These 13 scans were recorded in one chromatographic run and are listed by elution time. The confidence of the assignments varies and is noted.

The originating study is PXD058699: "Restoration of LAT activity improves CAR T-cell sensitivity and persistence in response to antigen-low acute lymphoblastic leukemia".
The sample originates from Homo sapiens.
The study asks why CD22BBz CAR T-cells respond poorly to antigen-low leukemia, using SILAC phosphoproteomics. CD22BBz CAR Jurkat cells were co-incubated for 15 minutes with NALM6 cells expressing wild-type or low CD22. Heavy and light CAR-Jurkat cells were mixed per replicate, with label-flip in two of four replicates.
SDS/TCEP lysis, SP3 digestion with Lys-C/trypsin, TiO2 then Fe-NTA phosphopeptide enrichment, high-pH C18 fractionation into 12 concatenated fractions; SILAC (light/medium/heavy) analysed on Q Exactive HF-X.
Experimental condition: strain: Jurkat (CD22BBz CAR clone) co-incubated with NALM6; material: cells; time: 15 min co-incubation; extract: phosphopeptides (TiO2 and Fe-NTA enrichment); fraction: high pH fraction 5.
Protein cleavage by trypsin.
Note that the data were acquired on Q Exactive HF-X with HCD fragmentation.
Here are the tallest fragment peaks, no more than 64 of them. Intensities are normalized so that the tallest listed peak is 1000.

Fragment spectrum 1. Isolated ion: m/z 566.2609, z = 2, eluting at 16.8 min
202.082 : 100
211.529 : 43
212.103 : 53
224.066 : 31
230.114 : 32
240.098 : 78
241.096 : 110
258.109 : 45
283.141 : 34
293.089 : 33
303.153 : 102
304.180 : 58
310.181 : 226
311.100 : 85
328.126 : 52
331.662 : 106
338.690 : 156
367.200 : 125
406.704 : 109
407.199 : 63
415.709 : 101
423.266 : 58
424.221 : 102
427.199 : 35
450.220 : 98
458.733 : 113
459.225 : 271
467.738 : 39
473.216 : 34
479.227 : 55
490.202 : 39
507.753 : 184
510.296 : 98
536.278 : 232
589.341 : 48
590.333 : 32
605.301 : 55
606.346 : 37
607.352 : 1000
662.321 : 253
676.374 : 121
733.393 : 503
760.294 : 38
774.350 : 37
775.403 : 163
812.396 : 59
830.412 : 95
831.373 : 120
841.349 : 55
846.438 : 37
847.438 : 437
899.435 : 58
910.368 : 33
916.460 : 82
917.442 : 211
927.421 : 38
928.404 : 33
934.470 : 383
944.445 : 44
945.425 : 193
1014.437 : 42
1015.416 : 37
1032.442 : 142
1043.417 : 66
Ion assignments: 310.181 = y2 +ER[Label:13C(6)], 423.266 = y3 +L, 510.296 = y4 +S, 607.352 = y5 +P, 304.180 = y5++, 774.350 = y6 +S[Phospho], 831.373 = y7 +G, 945.425 = y8 +N, 473.216 = y8++, 1032.442 = y9 +S, 589.341 = y5-H2O, 590.333 = y5-NH3, 676.374 = y6-H3PO4, 338.690 = y6-H3PO4++, 733.393 = y7-H3PO4, 367.200 = y7-H3PO4++, 847.438 = y8-H3PO4, 927.421 = y8-H2O, 928.404 = y8-NH3, 424.221 = y8-H3PO4++, 934.470 = y9-H3PO4, 1014.437 = y9-H2O, 1015.416 = y9-NH3, 467.738 = y9-H3PO4++, 283.141 = b3-H2O, 427.199 = b5-H3PO4, 202.082 = int. SN
Peptide matches:
- VSNGS[Phospho]PSLER[Label:13C(6)] (0.99)

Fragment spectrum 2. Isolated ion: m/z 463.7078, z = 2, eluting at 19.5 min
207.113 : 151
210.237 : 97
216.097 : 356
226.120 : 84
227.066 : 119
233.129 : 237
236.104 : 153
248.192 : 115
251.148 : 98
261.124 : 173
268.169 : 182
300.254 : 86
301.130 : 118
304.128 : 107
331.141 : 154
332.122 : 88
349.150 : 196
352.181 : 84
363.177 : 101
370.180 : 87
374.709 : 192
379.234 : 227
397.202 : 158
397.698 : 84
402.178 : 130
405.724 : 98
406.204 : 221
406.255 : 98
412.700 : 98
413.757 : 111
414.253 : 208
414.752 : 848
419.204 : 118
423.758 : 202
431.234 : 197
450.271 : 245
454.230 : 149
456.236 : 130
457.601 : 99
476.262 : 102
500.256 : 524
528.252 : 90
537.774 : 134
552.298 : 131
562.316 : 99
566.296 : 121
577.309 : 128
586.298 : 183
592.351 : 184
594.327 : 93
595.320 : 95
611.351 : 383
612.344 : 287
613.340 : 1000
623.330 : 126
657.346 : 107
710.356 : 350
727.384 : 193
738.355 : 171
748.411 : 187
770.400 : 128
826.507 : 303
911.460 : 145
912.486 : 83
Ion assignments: 268.169 = y2 +SR[Label:13C(6)], 431.234 = y3 +Y, 216.097 = b2 +TN, 251.148 = y2-NH3, 500.256 = y4-H3PO4, 613.340 = y5-H3PO4, 727.384 = y6-H3PO4
Peptide matches:
- TNLS[Phospho]YSR[Label:13C(6)] (0.99)

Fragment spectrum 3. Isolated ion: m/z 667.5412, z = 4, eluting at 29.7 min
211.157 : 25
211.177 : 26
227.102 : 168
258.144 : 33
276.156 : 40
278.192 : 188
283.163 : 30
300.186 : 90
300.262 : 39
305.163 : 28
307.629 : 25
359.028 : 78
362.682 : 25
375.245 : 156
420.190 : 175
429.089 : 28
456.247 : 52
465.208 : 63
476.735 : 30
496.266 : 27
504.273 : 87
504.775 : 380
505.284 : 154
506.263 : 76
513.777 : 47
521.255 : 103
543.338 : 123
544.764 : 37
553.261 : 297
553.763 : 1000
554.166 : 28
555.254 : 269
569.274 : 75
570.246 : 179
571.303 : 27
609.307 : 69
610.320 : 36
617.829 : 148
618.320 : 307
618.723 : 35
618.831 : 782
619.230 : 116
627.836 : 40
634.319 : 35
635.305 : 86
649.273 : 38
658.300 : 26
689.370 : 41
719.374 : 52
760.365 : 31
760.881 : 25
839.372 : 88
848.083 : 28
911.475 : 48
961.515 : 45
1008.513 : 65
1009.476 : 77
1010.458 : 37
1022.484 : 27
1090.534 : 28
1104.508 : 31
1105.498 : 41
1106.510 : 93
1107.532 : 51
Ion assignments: no ion series assigned
Peptide matches: no peptide assigned

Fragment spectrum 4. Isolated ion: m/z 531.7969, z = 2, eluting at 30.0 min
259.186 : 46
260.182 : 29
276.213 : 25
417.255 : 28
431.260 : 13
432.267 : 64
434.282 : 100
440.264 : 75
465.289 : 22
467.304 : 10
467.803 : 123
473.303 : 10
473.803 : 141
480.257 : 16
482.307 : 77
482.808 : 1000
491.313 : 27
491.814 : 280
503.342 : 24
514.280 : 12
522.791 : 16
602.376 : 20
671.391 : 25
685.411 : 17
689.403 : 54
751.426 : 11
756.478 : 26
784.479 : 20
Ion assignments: 434.282 = y4, 276.213 = b2 +LR[Label:13C(6)], 417.255 = y4-NH3, 602.376 = y6-H3PO4, 689.403 = y7-H3PO4, 259.186 = b2-NH3, 432.267 = b4-H3PO4, 685.411 = b7-H3PO4, 784.479 = b8-H3PO4, 482.808 = prec-H3PO4++, 522.791 = prec-H2O++
Peptide matches:
- LR[Label:13C(6)]SS[Phospho]VPGVR[Label:13C(6)] (0.80)
- LR[Label:13C(6)]S[Phospho]SVPGVR[Label:13C(6)] (0.20)
The doubt is over which residue is modified.

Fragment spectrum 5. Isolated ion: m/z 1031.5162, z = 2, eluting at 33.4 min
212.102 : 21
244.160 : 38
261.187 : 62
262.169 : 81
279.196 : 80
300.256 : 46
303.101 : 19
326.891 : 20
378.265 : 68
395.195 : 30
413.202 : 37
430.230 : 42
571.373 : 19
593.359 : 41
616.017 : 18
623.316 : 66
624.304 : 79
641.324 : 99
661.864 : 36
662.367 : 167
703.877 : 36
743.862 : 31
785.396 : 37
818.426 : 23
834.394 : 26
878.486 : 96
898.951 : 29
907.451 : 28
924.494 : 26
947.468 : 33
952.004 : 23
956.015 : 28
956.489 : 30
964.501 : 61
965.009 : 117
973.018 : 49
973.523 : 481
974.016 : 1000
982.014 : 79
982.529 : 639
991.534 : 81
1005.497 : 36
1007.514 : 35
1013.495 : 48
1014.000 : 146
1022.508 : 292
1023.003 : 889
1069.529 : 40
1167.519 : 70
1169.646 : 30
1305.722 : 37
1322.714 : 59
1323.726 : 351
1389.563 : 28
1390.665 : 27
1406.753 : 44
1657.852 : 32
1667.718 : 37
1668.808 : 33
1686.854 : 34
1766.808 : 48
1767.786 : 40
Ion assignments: 279.196 = y2 +QK[Label:2H(4)], 378.265 = y3 +V, 593.359 = y5 +SQ, 878.486 = y8 +PST, 1169.646 = y10 +R[Label:13C(6)]E, 1323.726 = y12 +PG, 662.367 = y12++, 430.230 = b4, 261.187 = y2-H2O, 262.169 = y2-NH3, 1305.722 = y12-H2O, 1406.753 = y13-H3PO4, 743.862 = y13-H2O++, 413.202 = b4-NH3, 641.324 = b6-H3PO4, 1167.519 = b10-NH3, 1766.808 = b16-NH3, 982.529 = prec-H3PO4++, 1022.508 = prec-H2O++, 1023.003 = prec-NH3++
Peptide matches:
- QSLTQT[Phospho]PGR[Label:13C(6)]EPSTSQVQK[Label:2H(4)] (0.99)

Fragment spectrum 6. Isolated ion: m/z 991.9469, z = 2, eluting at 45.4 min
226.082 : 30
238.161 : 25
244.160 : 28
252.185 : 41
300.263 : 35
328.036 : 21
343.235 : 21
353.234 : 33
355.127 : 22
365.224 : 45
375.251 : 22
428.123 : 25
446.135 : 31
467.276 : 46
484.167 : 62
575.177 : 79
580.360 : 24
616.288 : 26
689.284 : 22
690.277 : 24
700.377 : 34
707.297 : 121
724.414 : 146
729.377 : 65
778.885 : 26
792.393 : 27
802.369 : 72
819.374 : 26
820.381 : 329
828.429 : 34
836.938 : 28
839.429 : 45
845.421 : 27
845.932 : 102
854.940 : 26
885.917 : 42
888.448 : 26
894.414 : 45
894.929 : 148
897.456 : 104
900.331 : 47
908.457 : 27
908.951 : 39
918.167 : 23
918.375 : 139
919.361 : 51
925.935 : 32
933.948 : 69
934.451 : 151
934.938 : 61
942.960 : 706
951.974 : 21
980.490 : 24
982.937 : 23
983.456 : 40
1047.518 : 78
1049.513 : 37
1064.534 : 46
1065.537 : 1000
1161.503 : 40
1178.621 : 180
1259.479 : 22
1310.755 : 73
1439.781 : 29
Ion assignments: 252.185 = y2 +TK[Label:2H(4)], 353.234 = y3 +T, 467.276 = y4 +N, 580.360 = y5 +L, 724.414 = y7 +GS, 1065.537 = y10 +PED, 1178.621 = y11 +I, 1439.781 = y13 +EK[Label:2H(4)], 828.429 = y15++ +SE, 908.457 = y16++ +C[Carbamidomethyl], 328.036 = b2 +S[Phospho]C[Carbamidomethyl], 1259.479 = b10, 1047.518 = y10-H2O, 446.135 = b4-H3PO4, 575.177 = b5-H3PO4, 707.297 = b6-H3PO4, 820.381 = b7-H3PO4, 1161.503 = b10-H3PO4, 942.960 = prec-H3PO4++, 982.937 = prec-H2O++, 375.251 = int. EK[Label:2H(4)]I, 908.951 = y16++ isotope
Peptide matches:
- S[Phospho]C[Carbamidomethyl]SEEK[Label:2H(4)]IPEDGSLNTTK[Label:2H(4)] (0.99)

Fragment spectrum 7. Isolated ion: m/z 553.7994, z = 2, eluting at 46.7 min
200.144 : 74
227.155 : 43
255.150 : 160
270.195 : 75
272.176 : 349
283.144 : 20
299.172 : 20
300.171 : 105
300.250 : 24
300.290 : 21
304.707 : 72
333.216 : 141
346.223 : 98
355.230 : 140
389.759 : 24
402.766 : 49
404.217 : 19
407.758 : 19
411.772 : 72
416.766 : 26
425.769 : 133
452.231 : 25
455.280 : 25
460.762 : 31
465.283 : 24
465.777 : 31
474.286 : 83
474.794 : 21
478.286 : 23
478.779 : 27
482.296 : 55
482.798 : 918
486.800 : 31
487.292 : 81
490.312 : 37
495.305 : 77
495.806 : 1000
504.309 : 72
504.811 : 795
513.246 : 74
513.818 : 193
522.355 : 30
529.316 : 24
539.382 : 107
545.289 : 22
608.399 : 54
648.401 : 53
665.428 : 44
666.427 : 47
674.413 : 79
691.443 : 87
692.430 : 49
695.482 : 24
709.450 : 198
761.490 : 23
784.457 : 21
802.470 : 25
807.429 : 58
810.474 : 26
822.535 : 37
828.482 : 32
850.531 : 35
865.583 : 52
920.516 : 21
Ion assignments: 539.382 = y4, 270.195 = y4++, 807.429 = y6 +TS[Phospho], 404.217 = y6++, 920.516 = y7 +L, 460.762 = y7++, 300.171 = b2 +WL, 522.355 = y4-NH3, 608.399 = y5-H3PO4, 304.707 = y5-H3PO4++, 709.450 = y6-H3PO4, 355.230 = y6-H3PO4++, 822.535 = y7-H3PO4, 411.772 = y7-H3PO4++, 828.482 = b7-H3PO4, 272.176 = a2, 504.811 = prec-H3PO4++, 545.289 = prec-NH3++
Peptide matches:
- WLTS[Phospho]PVR[Label:13C(6)]R[Label:13C(6)] (0.98)

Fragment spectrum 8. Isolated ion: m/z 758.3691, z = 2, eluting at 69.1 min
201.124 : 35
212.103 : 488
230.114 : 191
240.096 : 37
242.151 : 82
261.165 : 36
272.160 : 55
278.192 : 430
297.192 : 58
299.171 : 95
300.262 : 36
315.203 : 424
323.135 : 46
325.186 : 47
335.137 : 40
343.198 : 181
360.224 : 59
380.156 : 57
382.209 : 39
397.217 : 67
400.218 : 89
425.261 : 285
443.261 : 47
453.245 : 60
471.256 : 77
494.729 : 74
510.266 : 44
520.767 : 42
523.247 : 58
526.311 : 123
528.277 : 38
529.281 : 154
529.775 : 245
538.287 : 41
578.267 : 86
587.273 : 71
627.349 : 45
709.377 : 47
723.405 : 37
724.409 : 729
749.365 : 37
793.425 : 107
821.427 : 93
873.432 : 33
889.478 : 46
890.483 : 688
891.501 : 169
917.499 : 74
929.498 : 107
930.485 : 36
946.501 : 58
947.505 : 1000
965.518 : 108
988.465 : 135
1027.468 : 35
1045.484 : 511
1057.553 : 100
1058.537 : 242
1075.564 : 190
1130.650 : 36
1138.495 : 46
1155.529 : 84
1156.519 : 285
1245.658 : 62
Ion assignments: 278.192 = y2 +PR[Label:13C(6)], 425.261 = y3 +F, 526.311 = y4 +T, 724.409 = y6 +PT, 988.465 = y8 +PS[Phospho], 494.729 = y8++, 1045.484 = y9 +G, 523.247 = y9++, 587.273 = y10++ +Q, 230.114 = b3 +ATG, 343.198 = b4 +L, 471.256 = b5 +Q, 528.277 = b6 +G, 261.165 = y2-NH3, 793.425 = y7-H3PO4, 397.217 = y7-H3PO4++, 890.483 = y8-H3PO4, 947.505 = y9-H3PO4, 1027.468 = y9-H2O, 1075.564 = y10-H3PO4, 1155.529 = y10-H2O, 1156.519 = y10-NH3, 538.287 = y10-H3PO4++, 578.267 = y10-H2O++, 1245.658 = y12-H3PO4, 212.103 = b3-H2O, 325.186 = b4-H2O, 453.245 = b5-H2O, 510.266 = b6-H2O, 315.203 = a4, 443.261 = a5, 709.377 = prec-H3PO4++, 749.365 = prec-H2O++, 242.151 = int. LQ, 272.160 = int. TGL, 299.171 = int. GLQ, 400.218 = int. TGLQ
Peptide matches:
- ATGLQGPS[Phospho]PTTFPR[Label:13C(6)] (0.99)

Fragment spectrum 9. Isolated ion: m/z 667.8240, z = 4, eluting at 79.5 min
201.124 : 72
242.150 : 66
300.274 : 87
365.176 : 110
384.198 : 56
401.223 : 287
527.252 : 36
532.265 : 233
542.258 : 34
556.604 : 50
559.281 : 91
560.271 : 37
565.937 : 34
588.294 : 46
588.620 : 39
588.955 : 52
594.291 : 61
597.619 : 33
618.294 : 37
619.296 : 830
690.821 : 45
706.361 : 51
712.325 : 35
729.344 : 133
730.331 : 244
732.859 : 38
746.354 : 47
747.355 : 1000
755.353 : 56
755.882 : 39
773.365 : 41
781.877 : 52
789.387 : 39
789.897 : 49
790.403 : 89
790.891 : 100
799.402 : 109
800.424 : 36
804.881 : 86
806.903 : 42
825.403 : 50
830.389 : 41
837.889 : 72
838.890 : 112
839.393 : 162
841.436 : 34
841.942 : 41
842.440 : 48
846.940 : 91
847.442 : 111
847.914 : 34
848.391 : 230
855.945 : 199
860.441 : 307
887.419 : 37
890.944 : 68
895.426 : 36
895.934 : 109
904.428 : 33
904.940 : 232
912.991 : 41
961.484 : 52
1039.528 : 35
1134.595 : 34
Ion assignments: 401.223 = y3 +GYR[Label:13C(6)], 532.265 = y4 +M, 619.296 = y5 +S, 747.355 = y6 +Q, 860.441 = y7 +I, 690.821 = b11++, 755.353 = b12++ +E, 804.881 = b13++ +V, 848.391 = b14++ +S, 565.937 = b14+++, 904.940 = b15++ +I, 961.484 = b16++ +I, 384.198 = y3-NH3, 729.344 = y6-H2O, 730.331 = y6-NH3, 365.176 = y6-H2O++, 842.440 = y7-H2O, 559.281 = b5-H3PO4, 706.361 = b12-H3PO4++, 755.882 = b13-H3PO4++, 799.402 = b14-H3PO4++, 839.393 = b14-H2O++, 855.945 = b15-H3PO4++, 895.934 = b15-H2O++, 201.124 = int. SI, 242.150 = int. IQ
Peptide matches:
- K[Label:2H(4)]ENNS[Phospho]PEHLK[Label:2H(4)]DEVSIIQSMGYR[Label:13C(6)] (0.90)

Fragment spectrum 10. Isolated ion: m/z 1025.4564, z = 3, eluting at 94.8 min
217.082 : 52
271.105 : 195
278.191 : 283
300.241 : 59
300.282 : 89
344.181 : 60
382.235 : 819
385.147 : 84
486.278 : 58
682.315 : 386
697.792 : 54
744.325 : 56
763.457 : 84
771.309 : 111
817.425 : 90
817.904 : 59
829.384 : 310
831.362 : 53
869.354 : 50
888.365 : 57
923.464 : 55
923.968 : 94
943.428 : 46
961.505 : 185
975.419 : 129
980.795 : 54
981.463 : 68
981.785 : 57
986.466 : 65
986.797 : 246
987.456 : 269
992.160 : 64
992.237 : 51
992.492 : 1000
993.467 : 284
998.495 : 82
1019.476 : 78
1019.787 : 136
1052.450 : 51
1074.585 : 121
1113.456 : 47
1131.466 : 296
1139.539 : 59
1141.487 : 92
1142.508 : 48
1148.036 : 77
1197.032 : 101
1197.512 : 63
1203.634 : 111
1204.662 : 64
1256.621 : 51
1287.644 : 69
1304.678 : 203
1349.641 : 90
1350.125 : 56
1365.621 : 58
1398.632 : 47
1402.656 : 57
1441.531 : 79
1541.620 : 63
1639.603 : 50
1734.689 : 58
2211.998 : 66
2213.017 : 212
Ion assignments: 271.105 = y2 +HD, 385.147 = y3 +N, 682.315 = y6 +PSI, 829.384 = y7 +F, 961.505 = y8 +K[Label:2H(4)], 1074.585 = y9 +L, 1203.634 = y10 +E, 1304.678 = y11 +T, 817.425 = y14++ +SEI, 923.464 = y16++ +PD, 217.082 = b2 +DT, 744.325 = b6, 831.362 = b7 +S, 975.419 = b9 +GS, 1441.531 = b13, 1197.032 = b21++, 1287.644 = y11-NH3, 1131.466 = b11-H3PO4, 1639.603 = b15-H2O, 1148.036 = b21-H3PO4++, 1019.787 = prec-NH3+++, 344.181 = int. EIT, 923.968 = y16++ isotope
Peptide matches:
- DTYSDR[Label:13C(6)]SGSSS[Phospho]PDSEITELK[Label:2H(4)]FPSINHD (0.80)
- DTYSDR[Label:13C(6)]SGSS[Phospho]SPDSEITELK[Label:2H(4)]FPSINHD (0.20)
The doubt is over which residue is modified.

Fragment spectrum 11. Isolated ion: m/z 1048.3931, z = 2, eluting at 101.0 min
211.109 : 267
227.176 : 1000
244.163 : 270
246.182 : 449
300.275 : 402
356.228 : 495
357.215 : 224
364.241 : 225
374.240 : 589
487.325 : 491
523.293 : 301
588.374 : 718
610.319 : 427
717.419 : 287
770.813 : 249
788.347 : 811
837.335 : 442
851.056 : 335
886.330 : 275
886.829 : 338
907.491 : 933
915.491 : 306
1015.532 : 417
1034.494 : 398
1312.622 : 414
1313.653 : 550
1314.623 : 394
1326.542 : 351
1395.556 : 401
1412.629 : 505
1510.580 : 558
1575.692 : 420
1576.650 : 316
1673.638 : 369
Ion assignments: 246.182 = y2 +VK, 374.240 = y3 +Q, 487.325 = y4 +L, 588.374 = y5 +T, 717.419 = y6 +E, 227.176 = b2 +II, 356.228 = y3-H2O, 357.215 = y3-NH3, 1326.542 = y11-H3PO4, 886.330 = y14-H3PO4++, 886.829 = y14-H3PO4++ isotope
Peptide matches:
- IIYDS[Phospho]DS[Phospho]ES[Phospho]EETLQVK (0.75)
- IIY[Phospho]DSDS[Phospho]ES[Phospho]EETLQVK (0.15)
- IIY[Phospho]DS[Phospho]DSES[Phospho]EETLQVK (0.05)
The doubt is over which residue is modified.

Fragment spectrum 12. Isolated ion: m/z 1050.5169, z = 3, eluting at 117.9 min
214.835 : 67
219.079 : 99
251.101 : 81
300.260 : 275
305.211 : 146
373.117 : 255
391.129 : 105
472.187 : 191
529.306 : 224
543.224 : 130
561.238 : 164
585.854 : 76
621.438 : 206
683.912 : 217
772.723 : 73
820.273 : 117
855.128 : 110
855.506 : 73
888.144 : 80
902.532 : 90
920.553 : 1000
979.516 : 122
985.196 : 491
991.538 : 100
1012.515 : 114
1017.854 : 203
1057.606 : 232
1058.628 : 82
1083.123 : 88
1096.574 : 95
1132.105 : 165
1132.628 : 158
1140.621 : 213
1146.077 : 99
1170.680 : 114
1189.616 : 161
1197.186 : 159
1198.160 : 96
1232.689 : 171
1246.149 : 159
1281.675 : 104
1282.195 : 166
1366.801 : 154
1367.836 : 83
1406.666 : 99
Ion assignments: 621.438 = y5, 920.553 = y8 +PSD, 1057.606 = y9 +H, 529.306 = y9++, 1170.680 = y10 +L, 585.854 = y10++, 1366.801 = y12 +PV, 683.912 = y12++, 391.129 = b4, 561.238 = b6 +VA, 902.532 = y8-H2O, 1096.574 = y20-H3PO4++, 1132.105 = y21-H3PO4++, 1189.616 = y22-H3PO4++, 1246.149 = y23-H3PO4++, 1281.675 = y24-H3PO4++, 373.117 = b4-H2O, 472.187 = b5-H2O, 543.224 = b6-H2O, 219.079 = a2, 1017.854 = prec-H3PO4+++, 305.211 = int. TAK[Label:2H(4)]
Peptide matches:
- DMGSVALDAGTAK[Label:2H(4)]DS[Phospho]LS[Phospho]PVLHPSDLILTR[Label:13C(6)] (0.55)
- DMGSVALDAGT[Phospho]AK[Label:2H(4)]DSLS[Phospho]PVLHPSDLILTR[Label:13C(6)] (0.25)
- DMGSVALDAGT[Phospho]AK[Label:2H(4)]DS[Phospho]LSPVLHPSDLILTR[Label:13C(6)] (0.05)
The doubt is over which residue is modified.

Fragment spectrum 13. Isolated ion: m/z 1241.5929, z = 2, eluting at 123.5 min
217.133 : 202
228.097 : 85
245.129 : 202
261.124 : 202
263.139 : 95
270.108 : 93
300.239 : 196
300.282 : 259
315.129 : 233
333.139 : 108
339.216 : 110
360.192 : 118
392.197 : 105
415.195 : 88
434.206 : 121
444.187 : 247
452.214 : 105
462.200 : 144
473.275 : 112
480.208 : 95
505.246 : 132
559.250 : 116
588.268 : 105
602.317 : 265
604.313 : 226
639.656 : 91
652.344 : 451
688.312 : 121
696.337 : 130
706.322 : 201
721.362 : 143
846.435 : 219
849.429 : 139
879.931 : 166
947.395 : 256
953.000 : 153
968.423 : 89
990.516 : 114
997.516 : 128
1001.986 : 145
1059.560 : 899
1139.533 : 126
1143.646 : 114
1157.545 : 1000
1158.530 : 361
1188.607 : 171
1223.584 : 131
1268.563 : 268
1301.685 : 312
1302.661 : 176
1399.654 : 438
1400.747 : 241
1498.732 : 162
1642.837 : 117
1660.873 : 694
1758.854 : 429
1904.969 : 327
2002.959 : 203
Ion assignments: 339.216 = y3 +TSK[Label:2H(4)], 652.344 = y6 +PSE, 947.395 = y9 +GAS[Phospho], 1157.545 = y11 +PL, 1399.654 = y13 +LE, 1498.732 = y14 +V, 1758.854 = y16 +PY, 879.931 = y16++, 2002.959 = y18 +PF, 1001.986 = y18++, 333.139 = b4, 480.208 = b5 +F, 721.362 = y7-H3PO4, 849.429 = y9-H3PO4, 1059.560 = y11-H3PO4, 1139.533 = y11-H2O, 1188.607 = y12-H3PO4, 1268.563 = y12-H2O, 1301.685 = y13-H3PO4, 1400.747 = y14-H3PO4, 1660.873 = y16-H3PO4, 1904.969 = y18-H3PO4, 953.000 = y18-H3PO4++, 228.097 = b3-H2O, 315.129 = b4-H2O, 462.200 = b5-H2O, 559.250 = b6-H2O, 706.322 = b7-H2O, 452.214 = a5, 217.133 = int. FP-CO, 245.129 = int. FP, 261.124 = int. PY, 263.139 = int. YV, 360.192 = int. PYV, 392.197 = int. FPF, 473.275 = int. PYVL, 505.246 = int. PFPY, 602.317 = int. PYVLE, 604.313 = int. PFPYV
Peptide matches:
- STGSFPFPYVLEPLGAS[Phospho]PSETSK[Label:2H(4)] (0.99)